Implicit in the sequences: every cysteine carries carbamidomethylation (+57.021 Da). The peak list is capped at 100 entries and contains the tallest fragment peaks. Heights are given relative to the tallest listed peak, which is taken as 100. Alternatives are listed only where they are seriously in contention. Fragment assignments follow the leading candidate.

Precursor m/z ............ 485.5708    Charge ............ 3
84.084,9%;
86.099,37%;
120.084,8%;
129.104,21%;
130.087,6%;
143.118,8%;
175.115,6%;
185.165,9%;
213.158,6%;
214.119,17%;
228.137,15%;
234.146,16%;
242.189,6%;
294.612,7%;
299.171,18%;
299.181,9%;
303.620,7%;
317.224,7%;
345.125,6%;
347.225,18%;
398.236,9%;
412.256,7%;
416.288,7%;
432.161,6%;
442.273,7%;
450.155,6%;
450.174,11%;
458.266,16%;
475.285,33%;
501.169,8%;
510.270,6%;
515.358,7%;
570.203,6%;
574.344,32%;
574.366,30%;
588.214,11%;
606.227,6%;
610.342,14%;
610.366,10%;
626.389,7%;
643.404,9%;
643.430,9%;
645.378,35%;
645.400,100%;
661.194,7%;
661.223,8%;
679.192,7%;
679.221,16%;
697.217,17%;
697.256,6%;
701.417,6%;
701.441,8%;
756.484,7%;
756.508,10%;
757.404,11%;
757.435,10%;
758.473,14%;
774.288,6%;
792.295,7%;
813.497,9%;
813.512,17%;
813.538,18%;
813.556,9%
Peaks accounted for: 234.146 [y2 +SK] | 347.225 [y3 +L] | 475.285 [y4 +Q] | 574.366 [y5 +V] | 645.400 [y6 +A] | 758.473 [y7 +L] | 450.174 [b4] | 697.217 [b6 +CS] | 129.104 [y1-H2O] | 130.087 [y1-NH3] | 458.266 [y4-NH3] | 345.125 [b3-H2O] | 432.161 [b4-H2O] | 679.221 [b6-H2O] | 792.295 [b7-H2O] | 299.171 [internal AVQ] | 412.256 [internal LAVQ] | 86.099 [immonium L/I]
Peptide call: TTCSCSLAVQLSK
Posterior probability: 99%
Also possible: none in contention
Modifications: only the fixed ones; Elemental formula: C58H103N17O22S2; Calculated mass: 1453.6905 Da; Mass error: +0.0 ppm; Bonds covered: 7 of 12; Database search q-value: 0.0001; Taxon: Homo sapiens; Residues whose order the peaks leave open: T1-S4, C5-S6, S12-K13

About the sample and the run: Species sampled: Homo sapiens. Proteins were cut into peptides with trypsin. For these measurements the instrument was TripleTOF 5600.